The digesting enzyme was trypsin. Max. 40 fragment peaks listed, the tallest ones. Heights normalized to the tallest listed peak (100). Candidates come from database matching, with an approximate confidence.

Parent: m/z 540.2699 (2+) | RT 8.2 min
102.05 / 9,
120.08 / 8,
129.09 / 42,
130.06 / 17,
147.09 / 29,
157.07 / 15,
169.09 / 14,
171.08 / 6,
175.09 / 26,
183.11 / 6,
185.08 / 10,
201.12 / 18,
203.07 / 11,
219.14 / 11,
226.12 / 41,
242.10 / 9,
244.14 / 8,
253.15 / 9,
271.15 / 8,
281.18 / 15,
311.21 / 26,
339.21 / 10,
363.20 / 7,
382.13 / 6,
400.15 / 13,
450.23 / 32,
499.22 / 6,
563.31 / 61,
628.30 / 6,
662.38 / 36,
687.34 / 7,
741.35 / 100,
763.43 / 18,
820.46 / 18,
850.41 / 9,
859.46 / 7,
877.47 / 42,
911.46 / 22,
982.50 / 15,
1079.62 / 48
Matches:
- N(deam)SGGTVLSSTR (confidence 98%)
PTMs: deamidation on N1 | Mass error: -0.2 ppm | Matched intensity: 30% | Cleavages seen: 7 of 10 | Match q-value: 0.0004 | Precursor neutral mass: 1078.525 Da | Residues whose order the peaks leave open: N1-S2, S9-R11
Fragment assignments: 363.20 [y3+]; 400.15 [b5-H2O+]; 450.23 [y4+]; 499.22 [b6-H2O+]; 563.31 [y5+]; 662.38 [y6+]; 763.43 [y7+]; 820.46 [y8+]; 859.46 [y9-H2O+]; 877.47 [y9+]